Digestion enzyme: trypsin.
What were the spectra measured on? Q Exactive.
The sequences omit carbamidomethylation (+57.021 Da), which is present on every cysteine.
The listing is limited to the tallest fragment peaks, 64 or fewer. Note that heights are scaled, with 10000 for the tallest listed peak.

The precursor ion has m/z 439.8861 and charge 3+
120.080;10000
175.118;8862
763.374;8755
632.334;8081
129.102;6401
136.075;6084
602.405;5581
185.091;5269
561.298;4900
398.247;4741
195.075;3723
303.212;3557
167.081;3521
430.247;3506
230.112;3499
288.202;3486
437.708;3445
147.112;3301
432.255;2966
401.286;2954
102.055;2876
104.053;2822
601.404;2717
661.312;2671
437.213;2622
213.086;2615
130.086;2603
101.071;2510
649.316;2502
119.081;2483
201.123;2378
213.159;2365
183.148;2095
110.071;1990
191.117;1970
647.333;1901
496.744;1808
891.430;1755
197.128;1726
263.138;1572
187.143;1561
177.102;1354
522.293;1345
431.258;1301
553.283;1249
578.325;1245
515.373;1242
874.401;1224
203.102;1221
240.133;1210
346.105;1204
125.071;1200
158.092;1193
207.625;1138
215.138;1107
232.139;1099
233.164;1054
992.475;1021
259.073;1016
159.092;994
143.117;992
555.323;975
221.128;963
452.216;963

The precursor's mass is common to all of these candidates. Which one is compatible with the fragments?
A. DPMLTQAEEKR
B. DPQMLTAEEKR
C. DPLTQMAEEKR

DPLTQMAEEKR, choice C. Per candidate, the matched b and y ions number 7 for A, 7 for B and 11 for C.

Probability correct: 0.99
Peaks accounted for: Q immonium = 101.071, E immonium = 102.055, M immonium = 104.053, y1-NH3+ = 158.092, y1+ = 175.118, a2+ = 185.091, b2-H2O+ = 195.075, y3-H2O++ = 207.625, b2+ = 213.086, y2+ = 303.212, y3+ = 432.255, y7-H2O++ = 437.213, y7-NH3++ = 437.708, y8++ = 496.744, y9++ = 553.283, y4+ = 561.298, y5+ = 632.334, y6+ = 763.374, y7-NH3+ = 874.401, y7+ = 891.430, y8+ = 992.475